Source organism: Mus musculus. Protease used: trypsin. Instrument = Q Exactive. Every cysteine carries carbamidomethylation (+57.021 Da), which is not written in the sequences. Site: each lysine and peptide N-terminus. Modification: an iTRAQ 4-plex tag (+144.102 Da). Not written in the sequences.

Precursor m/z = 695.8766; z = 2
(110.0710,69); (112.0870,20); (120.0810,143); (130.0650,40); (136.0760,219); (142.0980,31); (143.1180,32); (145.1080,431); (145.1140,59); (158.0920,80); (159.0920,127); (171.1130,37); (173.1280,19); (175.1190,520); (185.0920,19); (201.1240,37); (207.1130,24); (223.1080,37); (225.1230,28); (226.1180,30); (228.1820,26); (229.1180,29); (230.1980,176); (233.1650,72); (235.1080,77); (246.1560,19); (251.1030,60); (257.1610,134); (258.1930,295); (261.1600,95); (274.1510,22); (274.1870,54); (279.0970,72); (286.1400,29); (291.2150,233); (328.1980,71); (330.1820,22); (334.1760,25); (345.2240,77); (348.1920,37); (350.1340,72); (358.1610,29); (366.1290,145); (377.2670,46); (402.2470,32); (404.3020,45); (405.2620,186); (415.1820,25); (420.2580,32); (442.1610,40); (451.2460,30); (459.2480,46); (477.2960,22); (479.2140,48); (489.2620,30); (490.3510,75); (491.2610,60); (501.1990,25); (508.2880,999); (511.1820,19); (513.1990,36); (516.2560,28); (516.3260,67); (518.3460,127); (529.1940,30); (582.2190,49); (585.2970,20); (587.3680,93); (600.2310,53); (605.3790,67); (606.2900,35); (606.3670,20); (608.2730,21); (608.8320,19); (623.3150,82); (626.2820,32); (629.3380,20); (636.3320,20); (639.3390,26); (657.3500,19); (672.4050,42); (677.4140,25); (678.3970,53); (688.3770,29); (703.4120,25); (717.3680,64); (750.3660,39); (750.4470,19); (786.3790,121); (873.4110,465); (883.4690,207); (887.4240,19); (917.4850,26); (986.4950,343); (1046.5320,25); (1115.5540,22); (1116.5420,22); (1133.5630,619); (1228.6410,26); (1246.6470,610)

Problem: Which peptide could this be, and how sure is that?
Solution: LFLSYDYAVR, probability 99%

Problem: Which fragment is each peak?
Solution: 112.09 imm. R-NH3, 120.08 imm. F, 136.08 imm. Y, 143.12 AV-CO internal, 145.11 cleaved tag, 158.09 y1-NH3, 171.11 AV internal, 173.13 LS-CO internal, 175.12 y1, 201.12 LS internal, 207.11 YA-CO internal, 223.11 SY-CO internal, 230.20 a1, 233.17 FL-CO internal, 235.11 YA internal, 251.10 SY internal, 257.16 y2-NH3, 258.19 b1, 261.16 FL internal, 274.19 y2, 279.10 YD internal, 328.20 y3-NH3, 330.18 FLS-H2O internal, 334.18 YAV internal, 345.22 y3, 348.19 FLS internal, 350.13 DYA internal, 366.13 SYD internal, 377.27 a2, 405.26 b2, 442.16 YDY internal, 479.21 LSYD internal, 490.35 a3, 491.26 y4-NH3, 508.29 y4, 513.20 YDYA internal, 518.35 b3, 529.19 SYDY internal, 587.37 b4-H2O, 605.38 b4, 606.29 y5-NH3, 623.32 y5, 786.38 y6, 873.41 y7, 883.47 b6, 986.50 y8, 1046.53 b7, 1115.55 y9-H2O, 1116.54 y9-NH3, 1133.56 y9

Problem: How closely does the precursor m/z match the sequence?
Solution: The deviation from the calculated m/z of 695.8780 is -2.0 ppm.

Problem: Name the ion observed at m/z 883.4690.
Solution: Ion b6 is the peak at m/z 883.4690: the first 6 residues (LFLSYD), charge 1+.

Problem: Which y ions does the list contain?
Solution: y1, y2, y3, y4, y5, y6, y7, y8 and y9.